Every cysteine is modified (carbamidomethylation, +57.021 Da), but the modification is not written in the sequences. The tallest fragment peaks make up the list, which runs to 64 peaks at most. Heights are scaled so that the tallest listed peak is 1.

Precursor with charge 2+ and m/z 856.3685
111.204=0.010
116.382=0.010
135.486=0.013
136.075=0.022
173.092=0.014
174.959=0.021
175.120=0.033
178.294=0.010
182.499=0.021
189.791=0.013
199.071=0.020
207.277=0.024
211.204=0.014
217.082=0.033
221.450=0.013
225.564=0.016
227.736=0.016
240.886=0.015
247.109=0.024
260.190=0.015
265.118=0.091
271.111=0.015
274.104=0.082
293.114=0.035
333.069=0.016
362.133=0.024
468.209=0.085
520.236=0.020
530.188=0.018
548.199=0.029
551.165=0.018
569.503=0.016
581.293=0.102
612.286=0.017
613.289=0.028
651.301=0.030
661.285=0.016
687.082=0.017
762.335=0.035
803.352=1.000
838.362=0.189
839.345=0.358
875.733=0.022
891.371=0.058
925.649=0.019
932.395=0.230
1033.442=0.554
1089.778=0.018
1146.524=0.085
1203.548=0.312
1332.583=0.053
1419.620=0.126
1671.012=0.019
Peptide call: EYSEGLTEPGETEDR
Confidence: 99%
PTMs: none | Formula: C70H106N18O32 | Share of listed intensity explained: 70% | Backbone bonds with an ion: 9 of 14 | Protein match: Pro-interleukin-16 (Il16, O54824) | Position in protein: 1049-1063 | Protein's organism: Mus musculus | Order not shown by the fragments: E1-Y2, P9-E11, T12-D14
Labelled peaks: 175.120 (y1), 520.236 (y4), 803.352 (y7), 932.395 (y8), 1033.442 (y9), 1146.524 (y10), 1203.548 (y11), 1332.583 (y12), 1419.620 (y13), 293.114 (b2), 362.133 (b3-H2O), 548.199 (b5-H2O), 661.285 (b6-H2O), 762.335 (b7-H2O), 891.371 (b8-H2O), 265.118 (a2), 199.071 (internal SE-H2O), 217.082 (internal SE), 274.104 (internal SEG), 136.075 (Y immonium)

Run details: The biological source of the sample is Mus musculus. Sample details: material: CD4+ effector T cells; extract: Strep-Tactin affinity purification of PD-1 complexes. Peptides were generated by digestion with trypsin. Data were collected on Orbitrap Fusion Lumos. The peak lists were processed by MaxQuant, which moves fragments of known charge to their 1+ m/z.